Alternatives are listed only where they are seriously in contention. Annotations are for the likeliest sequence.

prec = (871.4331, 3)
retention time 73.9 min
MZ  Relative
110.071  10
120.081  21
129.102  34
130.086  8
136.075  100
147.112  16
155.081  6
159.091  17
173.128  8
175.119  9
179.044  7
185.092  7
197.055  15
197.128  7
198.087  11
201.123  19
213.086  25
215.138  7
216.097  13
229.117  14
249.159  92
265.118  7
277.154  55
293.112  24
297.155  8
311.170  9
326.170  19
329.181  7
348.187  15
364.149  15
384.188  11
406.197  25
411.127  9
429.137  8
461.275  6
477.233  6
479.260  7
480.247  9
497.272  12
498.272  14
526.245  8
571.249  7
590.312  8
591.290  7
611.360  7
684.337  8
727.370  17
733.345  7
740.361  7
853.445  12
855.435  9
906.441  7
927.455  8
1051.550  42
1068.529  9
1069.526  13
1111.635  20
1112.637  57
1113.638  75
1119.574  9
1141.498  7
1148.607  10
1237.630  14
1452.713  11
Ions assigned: 110.07 [H immonium]; 129.10 [y1-H2O]; 130.09 [y1-NH3]; 136.08 [Y immonium]; 147.11 [y1]; 159.09 [W immonium]; 173.13 [int. LS-CO]; 185.09 [int. PD-CO]; 197.13 [int. PV]; 198.09 [int. SQ-H2O]; 201.12 [int. LS]; 213.09 [int. PD]; 216.10 [int. SQ]; 229.12 [int. DI]; 249.16 [a2]; 265.12 [int. YE-CO]; 277.15 [b2]; 293.11 [int. YE]; 311.17 [int. LSQ-H2O]; 326.17 [int. PDI]; 329.18 [int. LSQ]; 348.19 [y3]; 364.15 [int. YEA]; 406.20 [b3]; 461.28 [y4]; 477.23 [b4]; 571.25 [int. PDIMN]; 590.31 [y5]; 591.29 [int. PVQHE]; 684.34 [int. PDIMNL]; 727.37 [y6]; 855.44 [y7]; 1051.55 [y9]; 1068.53 [y18++]; 1237.63 [y10]; 1452.71 [y12]
Leading candidate: IYEAPDIMNLSQWPVQHEISNK
Estimated confidence: almost certain, 99%
Mods: none
Chemical formula: C117H178N30O36S
Calculated mass: 2611.2741 Da
Explained intensity: 64%
Backbone bonds with an ion: 12 of 21
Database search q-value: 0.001
Taxon: Drosophila melanogaster
Observed mass: 2611.277 Da

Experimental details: Organism of origin: Drosophila melanogaster. The protein sample was treated with trypsin for digestion. Instrument: Q Exactive, HCD.